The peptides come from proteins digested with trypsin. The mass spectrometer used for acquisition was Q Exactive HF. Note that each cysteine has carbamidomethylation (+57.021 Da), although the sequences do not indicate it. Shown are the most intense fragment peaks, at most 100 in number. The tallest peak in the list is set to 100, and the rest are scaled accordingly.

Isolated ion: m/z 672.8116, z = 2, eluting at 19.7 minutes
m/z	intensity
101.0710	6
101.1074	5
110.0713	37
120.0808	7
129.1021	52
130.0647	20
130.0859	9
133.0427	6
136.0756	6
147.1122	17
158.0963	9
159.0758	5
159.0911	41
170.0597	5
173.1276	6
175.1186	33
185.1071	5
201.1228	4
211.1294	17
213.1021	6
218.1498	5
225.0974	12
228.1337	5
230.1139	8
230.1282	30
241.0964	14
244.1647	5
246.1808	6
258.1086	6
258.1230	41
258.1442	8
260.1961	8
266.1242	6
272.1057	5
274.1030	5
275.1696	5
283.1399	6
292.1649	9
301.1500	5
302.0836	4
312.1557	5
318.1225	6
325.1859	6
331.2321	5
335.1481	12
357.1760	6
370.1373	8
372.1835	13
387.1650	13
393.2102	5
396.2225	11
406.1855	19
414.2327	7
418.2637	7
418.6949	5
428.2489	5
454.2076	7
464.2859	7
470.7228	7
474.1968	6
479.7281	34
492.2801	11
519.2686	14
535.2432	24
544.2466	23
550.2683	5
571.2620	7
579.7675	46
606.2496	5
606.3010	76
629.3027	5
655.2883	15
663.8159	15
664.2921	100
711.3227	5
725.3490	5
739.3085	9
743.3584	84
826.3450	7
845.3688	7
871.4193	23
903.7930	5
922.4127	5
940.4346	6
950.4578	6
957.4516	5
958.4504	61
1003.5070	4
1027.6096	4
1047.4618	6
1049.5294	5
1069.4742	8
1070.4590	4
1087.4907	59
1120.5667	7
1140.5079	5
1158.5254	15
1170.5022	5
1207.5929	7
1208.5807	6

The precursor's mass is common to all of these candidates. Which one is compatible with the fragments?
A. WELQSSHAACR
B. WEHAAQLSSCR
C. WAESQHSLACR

The peptide is WAESQHSLACR (C). Count the b and y ions that match: 6 for A, 5 for B and 20 for C.

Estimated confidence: 99%
Annotated peaks: Imm-Q 101.0710 | Imm-H 110.0713 | Imm-C(cam) 133.0427 | Imm-W 159.0911 | SL-CO internal 173.1276 | y1 175.1186 | SL internal 201.1228 | HS internal 225.0974 | a2 230.1282 | b2 258.1230 | QH internal 266.1242 | y2-NH3 318.1225 | y2 335.1481 | y6++ 372.1835 | b3 387.1650 | y3 406.1855 | y8-H2O++ 470.7228 | b4 474.1968 | y8++ 479.7281 | y4 519.2686 | y9-H2O++ 535.2432 | y9++ 544.2466 | y10++ 579.7675 | y5 606.3010 | parent-NH3++ 664.2921 | a6 711.3227 | y6-H2O 725.3490 | b6 739.3085 | y6 743.3584 | b7 826.3450 | y7 871.4193 | y8-H2O 940.4346 | y8 958.4504 | y9-H2O 1069.4742 | y9-NH3 1070.4590 | y9 1087.4907 | y10-H2O 1140.5079 | y10 1158.5254 | b10 1170.5022